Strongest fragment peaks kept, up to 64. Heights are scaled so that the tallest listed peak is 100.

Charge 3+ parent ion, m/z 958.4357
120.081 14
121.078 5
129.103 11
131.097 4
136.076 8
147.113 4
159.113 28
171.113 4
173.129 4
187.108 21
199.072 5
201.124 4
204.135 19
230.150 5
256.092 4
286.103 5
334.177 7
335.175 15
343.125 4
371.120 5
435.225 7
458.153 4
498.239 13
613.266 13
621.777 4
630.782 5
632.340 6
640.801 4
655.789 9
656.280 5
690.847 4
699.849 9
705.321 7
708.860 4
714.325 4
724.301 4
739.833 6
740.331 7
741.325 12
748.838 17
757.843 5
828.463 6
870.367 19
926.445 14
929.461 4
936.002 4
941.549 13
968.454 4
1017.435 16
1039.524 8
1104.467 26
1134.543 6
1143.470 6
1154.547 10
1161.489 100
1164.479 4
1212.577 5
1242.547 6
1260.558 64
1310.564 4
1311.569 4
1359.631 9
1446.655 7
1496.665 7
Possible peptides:
1. SVFTKS(+79.97)PVLDGSESVVGSFEQDYMGK - 0.98
PTMs: phosphorylation on S6 | Formula: C123H190N29O46PS | Theoretical neutral mass: 2872.2878 Da | Bond coverage: 19 of 25 | Neutral mass: 2872.285 Da | Order not shown by the fragments: S1-V2, K5-V8, G11-E13
What each peak is: {"120.081": "imm F", "129.103": "y1-H2O", "136.076": "imm Y", "147.113": "y1", "159.113": "a2", "187.108": "b2", "204.135": "y2", "230.150": "int TK", "334.177": "b3", "335.175": "y3", "435.225": "b4", "498.239": "y4", "613.266": "y5", "621.777": "y11-H2O++", "630.782": "y11++", "632.340": "b6-H3PO4", "640.801": "b12-H2O++", "705.321": "b13-H2O++", "708.860": "b14-H3PO4++", "714.325": "b13++", "724.301": "y6-NH3", "741.325": "y6", "748.838": "b14-H2O++", "757.843": "b14++", "828.463": "b8-H3PO4", "870.367": "y7", "926.445": "b8", "941.549": "b9-H3PO4", "1017.435": "y8", "1039.524": "b9", "1104.467": "y9", "1143.470": "y10-H2O", "1154.547": "b10", "1161.489": "y10", "1242.547": "y11-H2O", "1260.558": "y11", "1359.631": "y12", "1446.655": "y13", "1496.665": "b14-H2O"}

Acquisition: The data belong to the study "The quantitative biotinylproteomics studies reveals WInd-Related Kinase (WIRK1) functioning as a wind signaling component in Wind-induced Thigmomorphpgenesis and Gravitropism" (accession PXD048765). Origin (species): Arabidopsis thaliana. Sample conditions: material: aerial parts; treatment: wind 4 m/s for 5 min; genotype: MKK1-TurboID transgenic. The instrument used was Orbitrap Fusion Lumos.